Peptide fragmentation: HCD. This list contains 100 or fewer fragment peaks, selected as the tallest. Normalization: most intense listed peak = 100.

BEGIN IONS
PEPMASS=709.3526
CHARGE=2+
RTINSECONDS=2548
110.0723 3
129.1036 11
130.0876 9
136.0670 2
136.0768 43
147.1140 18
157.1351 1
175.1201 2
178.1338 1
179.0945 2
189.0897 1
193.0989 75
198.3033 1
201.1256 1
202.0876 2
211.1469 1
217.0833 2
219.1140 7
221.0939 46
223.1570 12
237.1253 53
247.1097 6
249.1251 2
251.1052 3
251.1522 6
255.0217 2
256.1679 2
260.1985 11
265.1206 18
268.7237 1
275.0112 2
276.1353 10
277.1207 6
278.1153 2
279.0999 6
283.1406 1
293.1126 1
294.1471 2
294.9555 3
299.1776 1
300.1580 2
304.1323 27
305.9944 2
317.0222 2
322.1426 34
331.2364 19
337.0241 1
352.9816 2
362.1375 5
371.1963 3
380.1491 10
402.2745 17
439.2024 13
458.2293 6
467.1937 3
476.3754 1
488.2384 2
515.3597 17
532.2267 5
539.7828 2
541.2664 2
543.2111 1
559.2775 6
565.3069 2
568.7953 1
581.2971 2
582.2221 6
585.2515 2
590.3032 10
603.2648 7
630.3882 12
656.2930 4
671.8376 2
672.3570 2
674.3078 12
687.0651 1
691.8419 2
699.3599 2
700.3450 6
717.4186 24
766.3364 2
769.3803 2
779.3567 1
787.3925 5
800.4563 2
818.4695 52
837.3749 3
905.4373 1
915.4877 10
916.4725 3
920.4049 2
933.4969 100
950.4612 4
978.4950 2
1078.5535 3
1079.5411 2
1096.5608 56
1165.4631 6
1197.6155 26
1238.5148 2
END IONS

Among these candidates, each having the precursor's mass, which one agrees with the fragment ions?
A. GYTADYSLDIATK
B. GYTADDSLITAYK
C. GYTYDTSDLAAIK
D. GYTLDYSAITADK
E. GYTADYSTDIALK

Answer: C, GYTYDTSDLAAIK.

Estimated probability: 99%
Labelled peaks: 147.11 y1 +K | 260.20 y2 +I | 331.24 y3 +A | 402.27 y4 +A | 515.36 y5 +L | 630.39 y6 +D | 717.42 y7 +S | 818.47 y8 +T | 933.50 y9 +D | 1096.56 y10 +Y | 1197.62 y11 +T | 221.09 b2 +GY | 322.14 b3 +T | 129.10 y1-H2O | 130.09 y1-NH3 | 800.46 y8-H2O | 915.49 y9-H2O | 916.47 y9-NH3 | 1078.55 y10-H2O | 1079.54 y10-NH3 | 539.78 y10-H2O++ | 590.30 y11-H2O++ | 671.84 y12-H2O++ | 304.13 b3-H2O | 467.19 b4-H2O | 582.22 b5-H2O | 193.10 a2 | 294.15 a3 | 700.35 p-H2O++ | 189.09 internal TS | 217.08 internal DT | 237.13 internal YT-CO | 247.11 internal YT-H2O | 251.11 internal YD-CO | 256.17 internal LAA | 265.12 internal YT | 279.10 internal YD | 300.16 internal DLA | 362.14 internal TYD-H2O | 371.20 internal DLAA | 380.15 internal TYD | 543.21 internal YTYD | 136.08 Y immonium